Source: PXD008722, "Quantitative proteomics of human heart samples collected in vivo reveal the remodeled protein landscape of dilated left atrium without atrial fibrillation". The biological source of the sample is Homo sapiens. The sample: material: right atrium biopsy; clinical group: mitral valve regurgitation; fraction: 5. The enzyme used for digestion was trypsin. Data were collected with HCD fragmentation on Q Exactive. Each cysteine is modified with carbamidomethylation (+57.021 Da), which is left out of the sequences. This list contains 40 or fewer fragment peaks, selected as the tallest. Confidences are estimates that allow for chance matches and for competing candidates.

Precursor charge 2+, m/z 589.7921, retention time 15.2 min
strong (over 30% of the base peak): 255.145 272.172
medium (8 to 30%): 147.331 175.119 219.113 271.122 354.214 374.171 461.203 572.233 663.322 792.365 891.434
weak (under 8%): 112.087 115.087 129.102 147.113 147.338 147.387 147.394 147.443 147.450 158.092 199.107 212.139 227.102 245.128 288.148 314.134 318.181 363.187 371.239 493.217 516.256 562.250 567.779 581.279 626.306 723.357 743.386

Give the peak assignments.
- imm(R-NH3), 112.09
- y1-NH3, 158.09
- y1, 175.12
- b2-NH3, 271.12
- b2, 288.15
- b7-H2O(2+), 363.19
- y4, 493.22
- b4, 516.26
- parent-NH3(2+), 581.28
- y6, 663.32
- b7, 743.39
- y7, 792.37
- y8, 891.43

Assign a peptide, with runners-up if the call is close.
1) MRVEAVGCTR | very high, 99%

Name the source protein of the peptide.
Isoform 7 of Obscurin (OBSCN, Q5VST9-7), residues 1955 to 1964.